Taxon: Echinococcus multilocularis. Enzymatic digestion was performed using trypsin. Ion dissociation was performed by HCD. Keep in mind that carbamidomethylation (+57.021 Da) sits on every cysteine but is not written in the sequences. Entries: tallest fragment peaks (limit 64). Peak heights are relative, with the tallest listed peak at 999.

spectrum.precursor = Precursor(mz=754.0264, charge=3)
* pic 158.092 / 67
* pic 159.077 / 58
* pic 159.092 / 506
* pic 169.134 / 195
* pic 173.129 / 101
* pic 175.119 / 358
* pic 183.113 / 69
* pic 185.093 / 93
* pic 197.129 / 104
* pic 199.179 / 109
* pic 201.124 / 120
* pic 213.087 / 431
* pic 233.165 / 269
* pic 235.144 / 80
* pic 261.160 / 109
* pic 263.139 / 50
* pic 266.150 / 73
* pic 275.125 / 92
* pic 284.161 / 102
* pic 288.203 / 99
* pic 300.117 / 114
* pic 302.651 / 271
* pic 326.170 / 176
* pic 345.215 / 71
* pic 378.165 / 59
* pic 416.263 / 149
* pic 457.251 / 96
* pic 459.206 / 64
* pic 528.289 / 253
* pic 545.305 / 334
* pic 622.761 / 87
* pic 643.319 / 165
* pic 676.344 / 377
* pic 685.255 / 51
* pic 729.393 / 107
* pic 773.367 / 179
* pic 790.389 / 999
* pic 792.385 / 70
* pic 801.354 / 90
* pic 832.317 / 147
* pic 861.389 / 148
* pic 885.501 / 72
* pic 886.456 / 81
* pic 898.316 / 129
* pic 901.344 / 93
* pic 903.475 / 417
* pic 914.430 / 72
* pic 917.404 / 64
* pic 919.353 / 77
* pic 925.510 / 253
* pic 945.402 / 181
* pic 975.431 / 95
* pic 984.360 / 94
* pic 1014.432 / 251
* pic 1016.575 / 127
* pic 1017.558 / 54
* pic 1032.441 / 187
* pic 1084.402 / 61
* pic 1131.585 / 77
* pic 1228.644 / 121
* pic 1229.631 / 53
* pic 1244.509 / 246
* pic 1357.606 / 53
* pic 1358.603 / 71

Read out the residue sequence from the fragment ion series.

Precursor record: m/z 754.0264 | charge 3+ | neutral mass 2259.057 Da.

We read the y series from the C-terminus, starting from water plus a proton (19.018):
y1 175.119: +156.101 = R
y2 288.203: +113.084 = L/I
y3 416.263: +128.060 = Q
y4 545.305: +129.042 = E
y5 676.344: +131.039 = M
y6 790.389: +114.045 = N
y7 903.475: +113.086 = L/I
y9 1131.585: +228.110 = a gap that fits D + L/I, or E + V, or M + P (order open)
y10 1228.644: +97.059 = P
Interval from the last y ion to the full peptide (MH+): 1031.42 = a stretch that the mass alone does not identify

Take a proton (1.007) as the start and read the b series from the N-terminus:
b2 261.160: +260.153 = a gap that fits F + L/I (order open)
b(n) 832.317: +571.157 = a stretch that the mass alone does not identify
b(n) 945.402: +113.085 = L/I
b(n) 1032.441: +87.039 = S
b(n) 1244.509: +212.068 = a gap that fits D + P (order open)
b(n) 1357.606: +113.097 = L/I

Across the two ladders, b 1244.509 to the complement of y 1131.585: 115.02 = D

Result: <gap 260.153><gap 571.157>LSPDLLNMEQLR, incomplete where a mass is shown. Read L as L or I.

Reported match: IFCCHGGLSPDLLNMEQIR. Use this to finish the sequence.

IF weighs 260.152, for the gap of 260.153.
C[+57.0215]C[+57.0215]HGG weighs 571.163, for the gap of 571.157.
Total: 2259.060 Da calculated, 2259.057 Da from the precursor.

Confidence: near certain
Ions assigned: 175.119 is y(1) | 288.203 is y(2) | 416.263 is y(3) | 545.305 is y(4) | 676.344 is y(5) | 790.389 is y(6) | 903.475 is y(7) | 1131.585 is y(9) | 1228.644 is y(10) | 261.160 is b(2) | 832.317 is b(7) | 945.402 is b(8) | 1032.441 is b(9) | 1244.509 is b(11) | 622.761 is b(11)++ | 1357.606 is b(12) | 158.092 is y(1)-NH3 | 773.367 is y(6)-NH3 | 886.456 is y(7)-NH3 | 1014.432 is b(9)-H2O | 233.165 is a(2) | 173.129 is int. LS-CO | 183.113 is int. LS-H2O | 185.093 is int. SP | 201.124 is int. LS | 213.087 is int. PD | 300.117 is int. SPD | 326.170 is int. PDL | 1358.603 is b(12) isotope